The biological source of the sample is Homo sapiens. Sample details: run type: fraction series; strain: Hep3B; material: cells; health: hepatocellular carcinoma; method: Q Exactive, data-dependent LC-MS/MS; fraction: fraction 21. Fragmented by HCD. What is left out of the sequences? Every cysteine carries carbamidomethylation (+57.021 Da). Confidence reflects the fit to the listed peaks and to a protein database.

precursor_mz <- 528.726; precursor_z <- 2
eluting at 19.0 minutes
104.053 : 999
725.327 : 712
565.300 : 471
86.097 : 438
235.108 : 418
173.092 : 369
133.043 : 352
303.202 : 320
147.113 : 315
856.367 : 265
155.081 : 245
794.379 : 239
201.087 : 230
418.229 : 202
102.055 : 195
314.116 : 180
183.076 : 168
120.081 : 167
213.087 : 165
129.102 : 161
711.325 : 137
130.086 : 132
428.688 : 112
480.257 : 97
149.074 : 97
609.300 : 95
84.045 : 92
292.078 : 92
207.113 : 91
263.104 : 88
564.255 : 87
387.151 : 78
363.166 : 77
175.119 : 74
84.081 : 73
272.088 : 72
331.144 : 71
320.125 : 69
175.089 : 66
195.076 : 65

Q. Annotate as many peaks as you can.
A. y1 at 147.11, y3 at 303.20, y4 at 418.23, y5 at 565.30, y6 at 725.33, y6²⁺ at 363.17, y7 at 856.37, y7²⁺ at 428.69, b2 at 201.09, y1-H2O at 129.10, y1-NH3 at 130.09, b2-H2O at 183.08, b3-H2O at 314.12, a1 at 102.06, a2 at 173.09, internal FD-CO at 235.11, internal FD at 263.10, internal MC at 292.08, internal FDG at 320.13, immonium E-H2O at 84.05, immonium K-NH3 at 84.08, immonium M at 104.05, immonium F at 120.08, immonium C(cam) at 133.04

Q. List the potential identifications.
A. EAMCFDGVK
ID confidence: firm, 99%

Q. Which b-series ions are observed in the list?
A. b2.

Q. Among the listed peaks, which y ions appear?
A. y1, y3, y4, y5, y6 and y7.

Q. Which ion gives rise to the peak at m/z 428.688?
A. Identity of m/z 428.688: y7²⁺ - the last 7 residues (MCFDGVK), charge 2+.

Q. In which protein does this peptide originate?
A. Eukaryotic translation initiation factor 1A, X-chromosomal (EIF1AX, P47813), residues 48 to 56.